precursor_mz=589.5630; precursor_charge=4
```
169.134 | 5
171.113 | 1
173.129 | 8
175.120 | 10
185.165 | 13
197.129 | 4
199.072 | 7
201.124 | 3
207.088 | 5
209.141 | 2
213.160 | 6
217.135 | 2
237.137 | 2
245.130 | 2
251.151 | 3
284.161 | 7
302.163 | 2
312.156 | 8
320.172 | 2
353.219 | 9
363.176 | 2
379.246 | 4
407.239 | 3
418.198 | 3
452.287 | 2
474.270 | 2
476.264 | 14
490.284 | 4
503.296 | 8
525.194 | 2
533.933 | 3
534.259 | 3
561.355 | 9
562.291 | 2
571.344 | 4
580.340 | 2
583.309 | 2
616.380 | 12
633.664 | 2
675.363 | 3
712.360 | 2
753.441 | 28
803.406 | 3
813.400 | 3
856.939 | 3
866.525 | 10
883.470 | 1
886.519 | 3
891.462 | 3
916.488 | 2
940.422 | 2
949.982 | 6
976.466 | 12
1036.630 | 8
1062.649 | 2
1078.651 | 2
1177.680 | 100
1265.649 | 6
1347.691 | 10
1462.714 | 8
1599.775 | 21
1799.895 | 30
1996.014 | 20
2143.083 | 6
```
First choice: IVFPVSIHDAQNRGQSFGQVR
Confidence in the match: highly likely
Chemical formula: C104H163N33O30; Error: -0.6 ppm; Bond coverage: 9 of 20; Organism: Streptomyces rimosus; Order not shown by the fragments: I1-V2, A10-V20
Annotation: 1799.895: y16, 1599.775: y14, 1996.014: y18, 185.165: a2, 1347.691: y12, 175.120: y1, 1462.714: y13, 284.161: internal PVS, 2143.083: y19, 213.160: b2, 949.982: y17 2+, 856.939: y15 2+, 533.933: y14 3+, 675.363: y6-H2O, 633.664: y17 3+

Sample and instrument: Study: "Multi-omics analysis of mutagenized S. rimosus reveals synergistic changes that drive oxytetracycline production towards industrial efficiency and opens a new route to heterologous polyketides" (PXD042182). Organism of origin: Streptomyces rimosus subsp. rimosus. Sample details: material: cells. The digestion used trypsin. The instrument used was Q Exactive HF. Peaks come from MaxQuant's processed lists, in which most multiply charged fragments are given as 1+.